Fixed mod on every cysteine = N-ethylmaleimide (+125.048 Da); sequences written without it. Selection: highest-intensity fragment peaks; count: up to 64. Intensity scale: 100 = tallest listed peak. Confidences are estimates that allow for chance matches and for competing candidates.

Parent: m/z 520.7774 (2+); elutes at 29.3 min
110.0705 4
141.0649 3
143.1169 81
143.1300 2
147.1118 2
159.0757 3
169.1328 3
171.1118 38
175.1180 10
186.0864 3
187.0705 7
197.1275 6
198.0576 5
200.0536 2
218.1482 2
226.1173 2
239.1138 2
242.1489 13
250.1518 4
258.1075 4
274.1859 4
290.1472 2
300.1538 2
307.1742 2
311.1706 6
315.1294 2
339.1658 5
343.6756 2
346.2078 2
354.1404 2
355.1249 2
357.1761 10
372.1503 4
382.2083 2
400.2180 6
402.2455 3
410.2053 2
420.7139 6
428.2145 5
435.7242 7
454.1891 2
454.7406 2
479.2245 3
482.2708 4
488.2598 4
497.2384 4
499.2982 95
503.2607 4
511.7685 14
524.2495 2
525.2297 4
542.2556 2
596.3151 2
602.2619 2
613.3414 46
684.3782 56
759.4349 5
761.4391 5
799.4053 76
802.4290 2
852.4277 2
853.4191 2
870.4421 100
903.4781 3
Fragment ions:
* 143.1169 = a2
* 159.0757 = internal AD-CO
* 171.1118 = b2
* 175.1180 = y1
* 186.0864 = internal AN
* 187.0705 = internal AD
* 226.1173 = internal PQ
* 242.1489 = b3
* 258.1075 = internal ADA
* 274.1859 = y2
* 300.1538 = internal LAD
* 307.1742 = y5^2
* 339.1658 = b4-H2O
* 357.1761 = b4
* 372.1503 = internal ADAN
* 400.2180 = a5
* 402.2455 = y3
* 410.2053 = b5-H2O
* 428.2145 = b5
* 435.7242 = y8^2
* 482.2708 = y4-NH3
* 499.2982 = y4
* 511.7685 = parent-H2O^2
* 524.2495 = b6-H2O
* 525.2297 = b6-NH3
* 542.2556 = b6
* 596.3151 = y5-NH3
* 613.3414 = y5
* 684.3782 = y6
* 799.4053 = y7
* 852.4277 = y8-H2O
* 853.4191 = y8-NH3
* 870.4421 = y8
Best candidate: GLADANPQVR
Confidence in the match: 0.99
Mods: none | Precursor mass error: -0.8 ppm | Backbone bonds with an ion: 8 of 9 | Order taken from the database: G1-L2

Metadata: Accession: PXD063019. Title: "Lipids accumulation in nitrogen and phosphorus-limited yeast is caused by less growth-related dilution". The study covers Yarrowia lipolytica and Rhodotorula toruloides. The sample: strain: IFO0880; material: cells; method: label-free data-dependent acquisition, Orbitrap Fusion Lumos. Protein digestion was performed with trypsin. Fragmentation = HCD.